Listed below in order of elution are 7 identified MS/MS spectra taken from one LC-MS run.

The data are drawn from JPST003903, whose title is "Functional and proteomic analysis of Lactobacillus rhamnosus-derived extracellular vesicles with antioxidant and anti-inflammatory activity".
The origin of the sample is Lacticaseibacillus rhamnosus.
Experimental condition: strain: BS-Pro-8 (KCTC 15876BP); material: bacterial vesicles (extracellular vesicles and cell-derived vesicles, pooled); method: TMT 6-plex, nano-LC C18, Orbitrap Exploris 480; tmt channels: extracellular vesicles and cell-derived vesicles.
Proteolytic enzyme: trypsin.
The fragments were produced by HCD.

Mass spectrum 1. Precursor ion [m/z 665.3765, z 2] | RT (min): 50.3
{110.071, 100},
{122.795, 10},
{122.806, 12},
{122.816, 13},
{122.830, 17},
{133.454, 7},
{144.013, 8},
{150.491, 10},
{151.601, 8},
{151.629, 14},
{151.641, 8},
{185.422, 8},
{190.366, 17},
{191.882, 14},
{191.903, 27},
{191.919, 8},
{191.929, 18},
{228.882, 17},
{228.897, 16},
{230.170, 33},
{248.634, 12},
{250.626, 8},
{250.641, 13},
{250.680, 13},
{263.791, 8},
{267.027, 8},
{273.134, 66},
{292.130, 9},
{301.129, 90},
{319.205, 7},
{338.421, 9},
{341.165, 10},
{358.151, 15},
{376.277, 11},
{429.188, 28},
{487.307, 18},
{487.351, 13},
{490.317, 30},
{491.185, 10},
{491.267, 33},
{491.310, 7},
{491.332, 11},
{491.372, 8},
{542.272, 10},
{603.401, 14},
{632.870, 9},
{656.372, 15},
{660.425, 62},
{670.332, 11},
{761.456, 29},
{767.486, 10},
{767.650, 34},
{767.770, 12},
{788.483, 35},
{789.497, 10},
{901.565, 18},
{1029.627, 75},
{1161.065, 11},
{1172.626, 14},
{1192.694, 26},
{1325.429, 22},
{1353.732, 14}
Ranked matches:
  HYGALQGLNK(tmt) (almost certain)
Chemical formula: C57[13C]4H97N16[15N]O16 | Matched intensity: 53% | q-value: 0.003 | Organism: Lacticaseibacillus rhamnosus
Peak assignments:
{110.071, 100} <imm. H>,
{122.795, 10} <unknown>,
{122.806, 12} <unknown>,
{122.816, 13} <unknown>,
{122.830, 17} <unknown>,
{133.454, 7} <unknown>,
{144.013, 8} <unknown>,
{150.491, 10} <unknown>,
{151.601, 8} <unknown>,
{151.629, 14} <unknown>,
{151.641, 8} <unknown>,
{185.422, 8} <unknown>,
{190.366, 17} <unknown>,
{191.882, 14} <unknown>,
{191.903, 27} <unknown>,
{191.919, 8} <unknown>,
{191.929, 18} <unknown>,
{228.882, 17} <unknown>,
{228.897, 16} <unknown>,
{230.170, 33} <intact tag>,
{248.634, 12} <unknown>,
{250.626, 8} <unknown>,
{250.641, 13} <unknown>,
{250.680, 13} <unknown>,
{263.791, 8} <unknown>,
{267.027, 8} <unknown>,
{273.134, 66} <a2>,
{292.130, 9} <YGA internal>,
{301.129, 90} <b2>,
{319.205, 7} <unknown>,
{338.421, 9} <unknown>,
{341.165, 10} <unknown>,
{358.151, 15} <b3>,
{376.277, 11} <y1>,
{429.188, 28} <b4>,
{487.307, 18} <unknown>,
{487.351, 13} <unknown>,
{490.317, 30} <y2>,
{491.185, 10} <unknown>,
{491.267, 33} <unknown>,
{491.310, 7} <unknown>,
{491.332, 11} <unknown>,
{491.372, 8} <unknown>,
{542.272, 10} <b5>,
{603.401, 14} <y3>,
{632.870, 9} <unknown>,
{656.372, 15} <precursor-H2O++>,
{660.425, 62} <y4>,
{670.332, 11} <b6>,
{761.456, 29} <unknown>,
{767.486, 10} <unknown>,
{767.650, 34} <unknown>,
{767.770, 12} <unknown>,
{788.483, 35} <y5>,
{789.497, 10} <unknown>,
{901.565, 18} <y6>,
{1029.627, 75} <y8>,
{1161.065, 11} <unknown>,
{1172.626, 14} <unknown>,
{1192.694, 26} <y9>,
{1325.429, 22} <unknown>,
{1353.732, 14} <unknown>

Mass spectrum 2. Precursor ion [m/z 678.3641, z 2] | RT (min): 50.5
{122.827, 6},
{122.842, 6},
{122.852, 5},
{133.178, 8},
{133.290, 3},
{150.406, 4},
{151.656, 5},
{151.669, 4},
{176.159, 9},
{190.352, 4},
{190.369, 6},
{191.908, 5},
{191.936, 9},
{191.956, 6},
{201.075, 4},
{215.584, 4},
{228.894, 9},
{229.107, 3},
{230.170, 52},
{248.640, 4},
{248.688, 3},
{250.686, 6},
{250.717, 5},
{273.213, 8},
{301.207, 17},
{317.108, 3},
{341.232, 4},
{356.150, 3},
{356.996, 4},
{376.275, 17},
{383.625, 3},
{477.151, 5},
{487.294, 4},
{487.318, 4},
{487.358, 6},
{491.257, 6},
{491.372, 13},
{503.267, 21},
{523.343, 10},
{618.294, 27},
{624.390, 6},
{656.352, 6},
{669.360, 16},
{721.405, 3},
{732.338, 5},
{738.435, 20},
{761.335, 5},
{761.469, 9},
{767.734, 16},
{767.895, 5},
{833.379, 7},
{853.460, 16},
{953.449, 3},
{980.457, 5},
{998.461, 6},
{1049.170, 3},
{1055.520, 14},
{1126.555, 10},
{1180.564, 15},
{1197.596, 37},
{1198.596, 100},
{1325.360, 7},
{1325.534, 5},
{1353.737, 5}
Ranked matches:
  (tmt)-ASDDNTFK(tmt) (almost certain)
Chemical formula: C53[13C]8H96N12[15N]2O20 | Matched intensity: 38% | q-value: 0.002 | Specificity: one end was not made by the enzyme
Peak assignments:
{122.827, 6} <unknown>,
{122.842, 6} <unknown>,
{122.852, 5} <unknown>,
{133.178, 8} <unknown>,
{133.290, 3} <unknown>,
{150.406, 4} <unknown>,
{151.656, 5} <unknown>,
{151.669, 4} <unknown>,
{176.159, 9} <unknown>,
{190.352, 4} <unknown>,
{190.369, 6} <unknown>,
{191.908, 5} <unknown>,
{191.936, 9} <unknown>,
{191.956, 6} <unknown>,
{201.075, 4} <unknown>,
{215.584, 4} <unknown>,
{228.894, 9} <unknown>,
{229.107, 3} <unknown>,
{230.170, 52} <intact tag>,
{248.640, 4} <unknown>,
{248.688, 3} <unknown>,
{250.686, 6} <unknown>,
{250.717, 5} <unknown>,
{273.213, 8} <a1>,
{301.207, 17} <b1>,
{317.108, 3} <unknown>,
{341.232, 4} <unknown>,
{356.150, 3} <unknown>,
{356.996, 4} <unknown>,
{376.275, 17} <y1>,
{383.625, 3} <unknown>,
{477.151, 5} <unknown>,
{487.294, 4} <unknown>,
{487.318, 4} <unknown>,
{487.358, 6} <unknown>,
{491.257, 6} <unknown>,
{491.372, 13} <unknown>,
{503.267, 21} <b3>,
{523.343, 10} <y2>,
{618.294, 27} <b4>,
{624.390, 6} <y3>,
{656.352, 6} <unknown>,
{669.360, 16} <precursor-H2O++>,
{721.405, 3} <y4-NH3>,
{732.338, 5} <b5>,
{738.435, 20} <y4>,
{761.335, 5} <unknown>,
{761.469, 9} <unknown>,
{767.734, 16} <unknown>,
{767.895, 5} <unknown>,
{833.379, 7} <b6>,
{853.460, 16} <y5>,
{953.449, 3} <unknown>,
{980.457, 5} <b7>,
{998.461, 6} <unknown>,
{1049.170, 3} <unknown>,
{1055.520, 14} <y7>,
{1126.555, 10} <unknown>,
{1180.564, 15} <unknown>,
{1197.596, 37} <unknown>,
{1198.596, 100} <unknown>,
{1325.360, 7} <unknown>,
{1325.534, 5} <unknown>,
{1353.737, 5} <unknown>

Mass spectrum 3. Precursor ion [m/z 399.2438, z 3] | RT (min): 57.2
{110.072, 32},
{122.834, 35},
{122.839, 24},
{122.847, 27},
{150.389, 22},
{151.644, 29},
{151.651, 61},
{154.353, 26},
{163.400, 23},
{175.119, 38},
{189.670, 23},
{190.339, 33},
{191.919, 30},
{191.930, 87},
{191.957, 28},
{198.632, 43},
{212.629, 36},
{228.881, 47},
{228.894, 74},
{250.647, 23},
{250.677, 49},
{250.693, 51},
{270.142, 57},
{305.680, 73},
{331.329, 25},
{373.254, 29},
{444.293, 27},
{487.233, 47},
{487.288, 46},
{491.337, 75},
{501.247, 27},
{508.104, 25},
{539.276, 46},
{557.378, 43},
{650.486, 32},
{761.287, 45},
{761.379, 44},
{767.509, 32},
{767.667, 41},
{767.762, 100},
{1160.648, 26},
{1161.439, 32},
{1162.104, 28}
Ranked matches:
  (tmt)-GHDVLAVVR with an M+1 precursor (almost certain)
Chemical formula: C50[13C]4H92N15[15N]O14 | Matched intensity: 18% | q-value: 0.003
Peak assignments:
{110.072, 32} <imm. H>,
{122.834, 35} <unknown>,
{122.839, 24} <unknown>,
{122.847, 27} <unknown>,
{150.389, 22} <unknown>,
{151.644, 29} <unknown>,
{151.651, 61} <unknown>,
{154.353, 26} <unknown>,
{163.400, 23} <unknown>,
{175.119, 38} <y1>,
{189.670, 23} <unknown>,
{190.339, 33} <unknown>,
{191.919, 30} <unknown>,
{191.930, 87} <unknown>,
{191.957, 28} <unknown>,
{198.632, 43} <unknown>,
{212.629, 36} <b2++>,
{228.881, 47} <unknown>,
{228.894, 74} <unknown>,
{250.647, 23} <unknown>,
{250.677, 49} <unknown>,
{250.693, 51} <unknown>,
{270.142, 57} <b3++>,
{305.680, 73} <unknown>,
{331.329, 25} <unknown>,
{373.254, 29} <y3>,
{444.293, 27} <y4>,
{487.233, 47} <unknown>,
{487.288, 46} <unknown>,
{491.337, 75} <unknown>,
{501.247, 27} <unknown>,
{508.104, 25} <unknown>,
{539.276, 46} <b3>,
{557.378, 43} <y5>,
{650.486, 32} <unknown>,
{761.287, 45} <unknown>,
{761.379, 44} <unknown>,
{767.509, 32} <unknown>,
{767.667, 41} <unknown>,
{767.762, 100} <unknown>,
{1160.648, 26} <unknown>,
{1161.439, 32} <unknown>,
{1162.104, 28} <unknown>

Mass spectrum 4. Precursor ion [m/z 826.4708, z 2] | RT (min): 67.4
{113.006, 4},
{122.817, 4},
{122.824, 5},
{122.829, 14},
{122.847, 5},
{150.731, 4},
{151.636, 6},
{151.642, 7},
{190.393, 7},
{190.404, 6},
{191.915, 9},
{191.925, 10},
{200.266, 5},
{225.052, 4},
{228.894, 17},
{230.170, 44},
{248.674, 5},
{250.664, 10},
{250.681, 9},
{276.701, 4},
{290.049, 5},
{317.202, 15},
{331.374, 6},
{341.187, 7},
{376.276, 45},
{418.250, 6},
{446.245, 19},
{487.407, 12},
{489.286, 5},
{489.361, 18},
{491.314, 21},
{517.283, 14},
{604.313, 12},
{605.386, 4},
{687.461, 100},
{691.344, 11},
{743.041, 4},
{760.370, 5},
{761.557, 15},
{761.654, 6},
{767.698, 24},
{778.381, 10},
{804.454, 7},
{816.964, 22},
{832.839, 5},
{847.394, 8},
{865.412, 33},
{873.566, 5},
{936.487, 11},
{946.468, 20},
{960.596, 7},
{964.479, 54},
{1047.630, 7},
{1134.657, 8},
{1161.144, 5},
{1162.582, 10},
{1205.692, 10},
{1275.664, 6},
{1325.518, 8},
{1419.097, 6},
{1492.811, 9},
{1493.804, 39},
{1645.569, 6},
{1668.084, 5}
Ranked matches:
  (tmt)-SEASSSSVPTIK(tmt) with an M+1 precursor (almost certain)
Chemical formula: C65[13C]8H125N15[15N]2O25 | Matched intensity: 60% | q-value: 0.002
Peak assignments:
{113.006, 4} <unknown>,
{122.817, 4} <unknown>,
{122.824, 5} <unknown>,
{122.829, 14} <unknown>,
{122.847, 5} <unknown>,
{150.731, 4} <unknown>,
{151.636, 6} <unknown>,
{151.642, 7} <unknown>,
{190.393, 7} <unknown>,
{190.404, 6} <unknown>,
{191.915, 9} <unknown>,
{191.925, 10} <unknown>,
{200.266, 5} <unknown>,
{225.052, 4} <unknown>,
{228.894, 17} <unknown>,
{230.170, 44} <intact tag>,
{248.674, 5} <unknown>,
{250.664, 10} <unknown>,
{250.681, 9} <unknown>,
{276.701, 4} <unknown>,
{290.049, 5} <unknown>,
{317.202, 15} <b1>,
{331.374, 6} <unknown>,
{341.187, 7} <unknown>,
{376.276, 45} <y1>,
{418.250, 6} <a2>,
{446.245, 19} <b2>,
{487.407, 12} <unknown>,
{489.286, 5} <a3>,
{489.361, 18} <y2>,
{491.314, 21} <unknown>,
{517.283, 14} <b3>,
{604.313, 12} <b4>,
{605.386, 4} <unknown>,
{687.461, 100} <y4>,
{691.344, 11} <b5>,
{743.041, 4} <unknown>,
{760.370, 5} <b6-H2O>,
{761.557, 15} <unknown>,
{761.654, 6} <unknown>,
{767.698, 24} <unknown>,
{778.381, 10} <b6>,
{804.454, 7} <unknown>,
{816.964, 22} <precursor-H2O++>,
{832.839, 5} <unknown>,
{847.394, 8} <b7-H2O>,
{865.412, 33} <b7>,
{873.566, 5} <y6>,
{936.487, 11} <a8>,
{946.468, 20} <b8-H2O>,
{960.596, 7} <y7>,
{964.479, 54} <b8>,
{1047.630, 7} <y8>,
{1134.657, 8} <y9>,
{1161.144, 5} <unknown>,
{1162.582, 10} <b10>,
{1205.692, 10} <y10>,
{1275.664, 6} <b11>,
{1325.518, 8} <unknown>,
{1419.097, 6} <unknown>,
{1492.811, 9} <unknown>,
{1493.804, 39} <unknown>,
{1645.569, 6} <unknown>,
{1668.084, 5} <unknown>

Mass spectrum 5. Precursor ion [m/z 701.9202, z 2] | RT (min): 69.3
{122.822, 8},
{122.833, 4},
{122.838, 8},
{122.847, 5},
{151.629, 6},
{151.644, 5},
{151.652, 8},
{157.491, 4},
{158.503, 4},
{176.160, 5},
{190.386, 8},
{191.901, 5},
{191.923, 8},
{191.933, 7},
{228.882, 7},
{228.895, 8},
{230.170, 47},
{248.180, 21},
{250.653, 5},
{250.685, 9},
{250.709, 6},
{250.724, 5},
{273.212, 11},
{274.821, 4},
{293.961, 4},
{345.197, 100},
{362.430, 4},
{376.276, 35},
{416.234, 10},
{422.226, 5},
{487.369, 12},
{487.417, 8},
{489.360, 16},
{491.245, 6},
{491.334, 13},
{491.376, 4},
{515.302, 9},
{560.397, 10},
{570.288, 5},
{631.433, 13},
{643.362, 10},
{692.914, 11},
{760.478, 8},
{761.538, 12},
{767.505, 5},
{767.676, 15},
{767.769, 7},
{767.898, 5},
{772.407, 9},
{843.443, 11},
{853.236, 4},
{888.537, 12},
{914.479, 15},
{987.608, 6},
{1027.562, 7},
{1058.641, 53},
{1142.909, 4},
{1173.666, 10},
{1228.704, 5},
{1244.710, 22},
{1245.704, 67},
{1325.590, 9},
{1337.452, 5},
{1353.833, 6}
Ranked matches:
  (tmt)-N(deam)AVQEAAIK(tmt) (almost certain)
Chemical formula: C56[13C]8H109N13[15N]2O19 | Matched intensity: 49% | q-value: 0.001 | Organism: Lacticaseibacillus rhamnosus
Peak assignments:
{122.822, 8} <unknown>,
{122.833, 4} <unknown>,
{122.838, 8} <unknown>,
{122.847, 5} <unknown>,
{151.629, 6} <unknown>,
{151.644, 5} <unknown>,
{151.652, 8} <unknown>,
{157.491, 4} <unknown>,
{158.503, 4} <unknown>,
{176.160, 5} <unknown>,
{190.386, 8} <unknown>,
{191.901, 5} <unknown>,
{191.923, 8} <unknown>,
{191.933, 7} <unknown>,
{228.882, 7} <unknown>,
{228.895, 8} <unknown>,
{230.170, 47} <intact tag>,
{248.180, 21} <unknown>,
{250.653, 5} <unknown>,
{250.685, 9} <unknown>,
{250.709, 6} <unknown>,
{250.724, 5} <unknown>,
{273.212, 11} <unknown>,
{274.821, 4} <unknown>,
{293.961, 4} <unknown>,
{345.197, 100} <b1>,
{362.430, 4} <unknown>,
{376.276, 35} <y1>,
{416.234, 10} <b2>,
{422.226, 5} <unknown>,
{487.369, 12} <unknown>,
{487.417, 8} <unknown>,
{489.360, 16} <y2>,
{491.245, 6} <unknown>,
{491.334, 13} <unknown>,
{491.376, 4} <unknown>,
{515.302, 9} <b3>,
{560.397, 10} <y3>,
{570.288, 5} <unknown>,
{631.433, 13} <y4>,
{643.362, 10} <b4>,
{692.914, 11} <precursor-H2O++>,
{760.478, 8} <y5>,
{761.538, 12} <unknown>,
{767.505, 5} <unknown>,
{767.676, 15} <unknown>,
{767.769, 7} <unknown>,
{767.898, 5} <unknown>,
{772.407, 9} <b5>,
{843.443, 11} <b6>,
{853.236, 4} <unknown>,
{888.537, 12} <y6>,
{914.479, 15} <b7>,
{987.608, 6} <y7>,
{1027.562, 7} <b8>,
{1058.641, 53} <y8>,
{1142.909, 4} <unknown>,
{1173.666, 10} <unknown>,
{1228.704, 5} <unknown>,
{1244.710, 22} <unknown>,
{1245.704, 67} <unknown>,
{1325.590, 9} <unknown>,
{1337.452, 5} <unknown>,
{1353.833, 6} <unknown>

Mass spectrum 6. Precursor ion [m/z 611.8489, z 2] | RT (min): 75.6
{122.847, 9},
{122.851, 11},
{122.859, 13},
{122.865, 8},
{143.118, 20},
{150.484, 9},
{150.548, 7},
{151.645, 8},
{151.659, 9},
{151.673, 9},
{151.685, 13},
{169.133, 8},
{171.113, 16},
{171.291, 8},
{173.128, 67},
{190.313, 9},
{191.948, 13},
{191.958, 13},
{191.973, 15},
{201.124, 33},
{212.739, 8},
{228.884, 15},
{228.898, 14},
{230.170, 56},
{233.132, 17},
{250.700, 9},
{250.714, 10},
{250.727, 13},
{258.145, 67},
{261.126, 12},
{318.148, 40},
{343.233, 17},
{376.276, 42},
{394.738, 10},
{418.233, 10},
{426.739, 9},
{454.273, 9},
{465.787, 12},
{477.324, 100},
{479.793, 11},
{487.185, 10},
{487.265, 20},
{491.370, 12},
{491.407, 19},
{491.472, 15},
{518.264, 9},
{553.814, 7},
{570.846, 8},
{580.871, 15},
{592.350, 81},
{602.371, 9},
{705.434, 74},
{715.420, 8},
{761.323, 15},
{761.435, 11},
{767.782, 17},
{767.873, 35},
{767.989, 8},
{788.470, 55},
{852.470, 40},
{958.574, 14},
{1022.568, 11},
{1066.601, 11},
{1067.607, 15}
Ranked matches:
  TVGIM(ox)LDTK(tmt) (almost certain)
Chemical formula: C50[13C]4H96N11[15N]O17S | Matched intensity: 60% | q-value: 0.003 | Organism: Lacticaseibacillus rhamnosus
Peak assignments:
{122.847, 9} <unknown>,
{122.851, 11} <unknown>,
{122.859, 13} <unknown>,
{122.865, 8} <unknown>,
{143.118, 20} <GI-CO internal>,
{150.484, 9} <unknown>,
{150.548, 7} <unknown>,
{151.645, 8} <unknown>,
{151.659, 9} <unknown>,
{151.673, 9} <unknown>,
{151.685, 13} <unknown>,
{169.133, 8} <unknown>,
{171.113, 16} <GI internal>,
{171.291, 8} <unknown>,
{173.128, 67} <a2>,
{190.313, 9} <unknown>,
{191.948, 13} <unknown>,
{191.958, 13} <unknown>,
{191.973, 15} <unknown>,
{201.124, 33} <b2>,
{212.739, 8} <unknown>,
{228.884, 15} <unknown>,
{228.898, 14} <unknown>,
{230.170, 56} <intact tag>,
{233.132, 17} <IM(ox)-CO internal>,
{250.700, 9} <unknown>,
{250.714, 10} <unknown>,
{250.727, 13} <unknown>,
{258.145, 67} <b3>,
{261.126, 12} <IM(ox) internal>,
{318.148, 40} <GIM(ox) internal>,
{343.233, 17} <unknown>,
{376.276, 42} <y1>,
{394.738, 10} <y5-CH4SO++>,
{418.233, 10} <unknown>,
{426.739, 9} <y5++>,
{454.273, 9} <unknown>,
{465.787, 12} <unknown>,
{477.324, 100} <y2>,
{479.793, 11} <unknown>,
{487.185, 10} <unknown>,
{487.265, 20} <unknown>,
{491.370, 12} <unknown>,
{491.407, 19} <unknown>,
{491.472, 15} <unknown>,
{518.264, 9} <b5>,
{553.814, 7} <unknown>,
{570.846, 8} <unknown>,
{580.871, 15} <unknown>,
{592.350, 81} <y3>,
{602.371, 9} <unknown>,
{705.434, 74} <y4>,
{715.420, 8} <unknown>,
{761.323, 15} <unknown>,
{761.435, 11} <unknown>,
{767.782, 17} <unknown>,
{767.873, 35} <unknown>,
{767.989, 8} <unknown>,
{788.470, 55} <y5-CH4SO>,
{852.470, 40} <y5>,
{958.574, 14} <y7-CH4SO>,
{1022.568, 11} <y7>,
{1066.601, 11} <unknown>,
{1067.607, 15} <unknown>

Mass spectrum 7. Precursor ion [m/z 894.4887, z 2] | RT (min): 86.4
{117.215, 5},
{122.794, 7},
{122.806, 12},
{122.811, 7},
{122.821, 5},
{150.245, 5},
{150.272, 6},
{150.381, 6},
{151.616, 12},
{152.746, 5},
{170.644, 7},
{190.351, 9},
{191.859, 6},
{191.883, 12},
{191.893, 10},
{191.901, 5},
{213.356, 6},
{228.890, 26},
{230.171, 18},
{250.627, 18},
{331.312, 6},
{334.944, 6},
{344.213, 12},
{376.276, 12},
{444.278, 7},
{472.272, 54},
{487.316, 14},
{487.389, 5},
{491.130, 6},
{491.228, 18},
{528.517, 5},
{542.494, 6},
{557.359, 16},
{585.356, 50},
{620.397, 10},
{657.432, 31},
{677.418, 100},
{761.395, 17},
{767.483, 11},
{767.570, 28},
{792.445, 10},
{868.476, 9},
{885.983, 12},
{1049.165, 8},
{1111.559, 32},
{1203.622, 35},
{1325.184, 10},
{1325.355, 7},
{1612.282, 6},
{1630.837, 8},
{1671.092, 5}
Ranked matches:
  (tmt)-NQIPGEQN(deam)GPFK(tmt) (almost certain)
Chemical formula: C74[13C]8H128N18[15N]2O24 | Matched intensity: 51% | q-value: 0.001 | Organism: Lacticaseibacillus rhamnosus
Peak assignments:
{117.215, 5} <unknown>,
{122.794, 7} <unknown>,
{122.806, 12} <unknown>,
{122.811, 7} <unknown>,
{122.821, 5} <unknown>,
{150.245, 5} <unknown>,
{150.272, 6} <unknown>,
{150.381, 6} <unknown>,
{151.616, 12} <unknown>,
{152.746, 5} <unknown>,
{170.644, 7} <unknown>,
{190.351, 9} <unknown>,
{191.859, 6} <unknown>,
{191.883, 12} <unknown>,
{191.893, 10} <unknown>,
{191.901, 5} <unknown>,
{213.356, 6} <unknown>,
{228.890, 26} <unknown>,
{230.171, 18} <intact tag>,
{250.627, 18} <unknown>,
{331.312, 6} <unknown>,
{334.944, 6} <unknown>,
{344.213, 12} <b1>,
{376.276, 12} <y1>,
{444.278, 7} <a2>,
{472.272, 54} <b2>,
{487.316, 14} <unknown>,
{487.389, 5} <unknown>,
{491.130, 6} <unknown>,
{491.228, 18} <unknown>,
{528.517, 5} <unknown>,
{542.494, 6} <unknown>,
{557.359, 16} <a3>,
{585.356, 50} <b3>,
{620.397, 10} <y3>,
{657.432, 31} <unknown>,
{677.418, 100} <y4>,
{761.395, 17} <unknown>,
{767.483, 11} <unknown>,
{767.570, 28} <unknown>,
{792.445, 10} <y5>,
{868.476, 9} <b6>,
{885.983, 12} <precursor-NH3++>,
{1049.165, 8} <unknown>,
{1111.559, 32} <b8>,
{1203.622, 35} <y9>,
{1325.184, 10} <unknown>,
{1325.355, 7} <unknown>,
{1612.282, 6} <unknown>,
{1630.837, 8} <unknown>,
{1671.092, 5} <unknown>